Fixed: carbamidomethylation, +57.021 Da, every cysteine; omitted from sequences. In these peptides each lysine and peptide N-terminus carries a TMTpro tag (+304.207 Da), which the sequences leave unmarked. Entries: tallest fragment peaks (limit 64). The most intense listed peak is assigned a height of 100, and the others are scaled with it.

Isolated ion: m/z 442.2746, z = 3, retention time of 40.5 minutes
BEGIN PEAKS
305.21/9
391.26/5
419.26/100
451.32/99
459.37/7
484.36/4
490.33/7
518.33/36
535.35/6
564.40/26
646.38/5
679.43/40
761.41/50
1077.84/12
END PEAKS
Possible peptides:
- NVAGEVK 75%
- NLGDGLK 15%
Observed mass: 1323.802 Da
Peak annotations for the leading candidate: 451.32 is y1, 679.43 is y3, 419.26 is b1, 518.33 is b2, 646.38 is b4, 391.26 is a1, 490.33 is a2, 305.21 is cleaved tag

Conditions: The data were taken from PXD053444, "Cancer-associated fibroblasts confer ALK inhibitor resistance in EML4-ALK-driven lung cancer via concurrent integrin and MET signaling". The biological material was derived from Homo sapiens. Recorded for this sample: run type: fraction series; extract: whole proteome (no phospho-enrichment); tmt channels: vehicle (DMSO) or ALK inhibitor (AL1), monoculture or coculture with fibroblasts, 4 replicates each; fraction: 14. The enzyme used for digestion was trypsin. MS used: Q Exactive.